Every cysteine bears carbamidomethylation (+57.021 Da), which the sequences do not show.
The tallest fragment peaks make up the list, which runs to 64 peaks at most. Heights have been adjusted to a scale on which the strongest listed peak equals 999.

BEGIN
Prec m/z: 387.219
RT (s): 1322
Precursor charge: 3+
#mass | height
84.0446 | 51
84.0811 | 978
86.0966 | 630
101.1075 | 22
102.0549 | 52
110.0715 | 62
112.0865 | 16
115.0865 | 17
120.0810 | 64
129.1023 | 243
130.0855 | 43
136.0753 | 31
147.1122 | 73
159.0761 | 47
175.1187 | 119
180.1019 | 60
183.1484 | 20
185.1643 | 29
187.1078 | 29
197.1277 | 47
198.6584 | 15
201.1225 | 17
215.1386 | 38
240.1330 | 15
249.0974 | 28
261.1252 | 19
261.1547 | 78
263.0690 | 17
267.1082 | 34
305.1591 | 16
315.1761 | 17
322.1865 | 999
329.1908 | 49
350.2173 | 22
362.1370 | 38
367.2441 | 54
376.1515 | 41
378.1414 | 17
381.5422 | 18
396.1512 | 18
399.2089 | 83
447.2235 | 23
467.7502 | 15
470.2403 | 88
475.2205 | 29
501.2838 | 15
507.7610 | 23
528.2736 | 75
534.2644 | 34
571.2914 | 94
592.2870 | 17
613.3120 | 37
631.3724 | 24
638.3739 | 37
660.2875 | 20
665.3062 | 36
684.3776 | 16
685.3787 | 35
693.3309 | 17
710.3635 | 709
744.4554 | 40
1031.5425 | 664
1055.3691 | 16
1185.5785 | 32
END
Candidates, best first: {"KPLRMPDFR": "very high"}
Chemical formula: C52H86N16O12S | Monoisotopic mass: 1158.6332 Da | Share of listed intensity explained: 69% | Backbone bonds with an ion: 6 of 8 | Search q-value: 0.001 | Protein: Phosphoketolase (SMACR_06396, A0A8S8ZI62) | Species: Sordaria macrospora
Annotated peaks: 175.12 y1, 322.19 y2, 534.26 y4, 665.31 y5, 467.75 y7(2+), 1031.54 y8, 305.16 y2-17, 507.76 y8-17(2+), 101.11 a1, 381.54 precursor-17(3+), 367.24 PLR internal, 710.36 PLRMPD internal, 84.08 imm. K-17, 86.10 imm. L/I, 112.09 imm. R-17, 120.08 imm. F
Apparently also in the isolation window: LM(ox)DVITASHR, 3+, precursor 386.87. Ions: 261.13 b2, 376.15 b3, 399.21 y3, 475.22 b4, 571.29 y5, 684.38 y6

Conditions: The material is from Sordaria macrospora. Sample details: strain: R19027 (wild type); genotype: wild type; genome: PRJNA391581; material: mycelium; time: 7 days; medium: BMM liquid medium; method: trypsin digestion, pH 8. Proteins were subjected to digestion with trypsin.